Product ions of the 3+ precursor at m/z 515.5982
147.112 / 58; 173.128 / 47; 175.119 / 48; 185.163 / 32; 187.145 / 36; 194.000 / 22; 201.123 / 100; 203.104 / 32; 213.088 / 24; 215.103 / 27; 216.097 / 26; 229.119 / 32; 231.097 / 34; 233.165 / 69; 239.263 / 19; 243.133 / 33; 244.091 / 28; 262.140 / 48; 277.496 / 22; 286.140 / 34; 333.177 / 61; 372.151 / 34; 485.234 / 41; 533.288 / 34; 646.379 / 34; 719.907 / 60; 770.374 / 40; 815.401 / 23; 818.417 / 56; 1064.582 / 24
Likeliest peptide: LDGAQLEGDLSLADK
Reliability: 0.99
Lower-ranked matches: n/a
Modified residues: none | Molecular formula: C65H109N17O26 | Calculated mass: 1543.7730 Da | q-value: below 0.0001 | Protein match: Protein AHNAK2 (AHNAK2, Q8IVF2) | Protein positions: 1635-1649 | Observed mass: 1543.773 Da
Marked peaks: y(1) = 147.11, y(2) = 262.14, y(3) = 333.18, y(5) = 533.29, y(6) = 646.38, y(8) = 818.42, b(2) = 229.12, b(3) = 286.14, b(5) = 485.23, a(2) = 201.12, int(LE) = 243.13, int(DGA) = 244.09, int(DGAQ) = 372.15

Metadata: The sample was obtained from Homo sapiens. The sample: material: cells; extract: streptavidin pull-down of biotinylated proteins. The proteins were cleaved with trypsin. MS instrument: Q Exactive HF. The peak lists were processed by MaxQuant, which moves fragments of known charge to their 1+ m/z.